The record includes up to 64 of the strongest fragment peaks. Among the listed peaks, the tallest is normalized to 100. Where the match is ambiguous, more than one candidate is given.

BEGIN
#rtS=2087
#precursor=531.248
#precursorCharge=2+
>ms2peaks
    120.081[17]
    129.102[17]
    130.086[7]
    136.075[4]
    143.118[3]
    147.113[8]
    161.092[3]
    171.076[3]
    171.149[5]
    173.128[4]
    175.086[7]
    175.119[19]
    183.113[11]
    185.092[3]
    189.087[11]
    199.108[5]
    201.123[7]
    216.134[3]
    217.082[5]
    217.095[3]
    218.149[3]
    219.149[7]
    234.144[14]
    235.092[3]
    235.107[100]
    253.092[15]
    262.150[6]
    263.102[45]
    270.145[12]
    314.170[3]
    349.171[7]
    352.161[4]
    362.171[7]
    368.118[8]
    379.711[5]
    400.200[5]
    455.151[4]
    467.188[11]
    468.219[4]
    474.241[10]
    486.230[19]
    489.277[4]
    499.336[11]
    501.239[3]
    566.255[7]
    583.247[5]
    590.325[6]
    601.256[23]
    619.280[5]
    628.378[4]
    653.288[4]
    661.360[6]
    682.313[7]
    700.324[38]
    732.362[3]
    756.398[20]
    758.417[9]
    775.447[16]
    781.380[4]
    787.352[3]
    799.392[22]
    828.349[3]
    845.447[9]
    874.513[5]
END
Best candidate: DFVVDHDSK 99%
Mods: none; Matched intensity: 61%; Cleavages seen: 7 of 8; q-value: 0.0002; Organism: Marchantia polymorpha; Precursor neutral mass: 1060.481 Da; Order not shown by the fragments: D1-F2
Labelled peaks:
120.081	F immonium
129.102	y1-H2O+
130.086	y1-NH3+
147.113	y1+
216.134	y2-H2O+
234.144	y2+
235.107	a2+
253.092	internal DH
263.102	b2+
314.170	internal VVD
349.171	y3+
352.161	internal VDH
362.171	b3+
368.118	internal DHD
400.200	y7++
455.151	internal DHDS
467.188	internal VDHD
468.219	y4-H2O+
486.230	y4+
583.247	y5-H2O+
601.256	y5+
682.313	y6-H2O+
700.324	y6+
781.380	y7-H2O+
799.392	y7+
828.349	b7+

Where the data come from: The biological material was derived from Marchantia polymorpha. Protease for the digest: trypsin. MS/MS on Orbitrap Exploris 480, fragmentation by HCD.